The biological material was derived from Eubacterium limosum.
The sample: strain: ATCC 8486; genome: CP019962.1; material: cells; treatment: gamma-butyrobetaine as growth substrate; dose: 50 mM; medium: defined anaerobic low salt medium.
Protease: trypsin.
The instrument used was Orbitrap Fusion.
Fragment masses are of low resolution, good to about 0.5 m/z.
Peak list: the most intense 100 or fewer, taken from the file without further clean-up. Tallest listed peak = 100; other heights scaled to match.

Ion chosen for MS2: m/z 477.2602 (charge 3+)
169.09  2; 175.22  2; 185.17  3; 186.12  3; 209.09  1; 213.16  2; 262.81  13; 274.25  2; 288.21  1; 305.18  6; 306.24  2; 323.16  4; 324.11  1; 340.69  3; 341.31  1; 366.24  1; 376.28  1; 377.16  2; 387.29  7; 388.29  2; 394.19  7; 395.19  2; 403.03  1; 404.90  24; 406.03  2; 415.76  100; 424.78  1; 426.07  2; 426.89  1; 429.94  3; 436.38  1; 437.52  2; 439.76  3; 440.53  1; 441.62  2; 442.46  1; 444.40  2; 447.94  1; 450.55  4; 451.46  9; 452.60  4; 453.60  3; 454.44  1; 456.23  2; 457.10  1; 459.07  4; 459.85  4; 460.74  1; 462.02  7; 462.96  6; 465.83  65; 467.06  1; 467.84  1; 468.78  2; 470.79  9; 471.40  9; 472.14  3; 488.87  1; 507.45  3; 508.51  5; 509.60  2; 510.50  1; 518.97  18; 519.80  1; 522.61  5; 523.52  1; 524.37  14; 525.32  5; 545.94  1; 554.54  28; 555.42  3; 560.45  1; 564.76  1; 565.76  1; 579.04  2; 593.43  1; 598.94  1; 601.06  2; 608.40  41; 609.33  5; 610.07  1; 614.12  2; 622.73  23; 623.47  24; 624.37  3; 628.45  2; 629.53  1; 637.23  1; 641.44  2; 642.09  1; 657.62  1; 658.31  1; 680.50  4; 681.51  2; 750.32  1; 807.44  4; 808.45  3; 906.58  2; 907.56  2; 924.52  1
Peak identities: [(175.22, "y1"), (387.29, "y3"), (524.37, "y4"), (262.81, "y4++"), (623.47, "y5"), (680.50, "y6"), (404.90, "y8++"), (518.97, "y10++"), (554.54, "y11++"), (622.73, "y12++"), (415.76, "y12+++"), (323.16, "b3"), (394.19, "b4"), (807.44, "b9"), (906.58, "b10"), (305.18, "b3-H2O"), (471.40, "p-H2O+++"), (388.29, "y3 iso1"), (395.19, "b4 iso1"), (525.32, "y4 iso1"), (624.37, "y5 iso1"), (907.56, "b10 iso1")]
Candidate: GQHAIDGAGVHLVR, confident, 99%
Mods: none
Monoisotopic mass: 1428.7586 Da
Precursor error: +0.1 ppm
Bonds covered: 9 of 13
Neutral mass: 1428.759 Da
Order not shown by the fragments: G1-Q2, I5-D6, G7-A8, L12-V13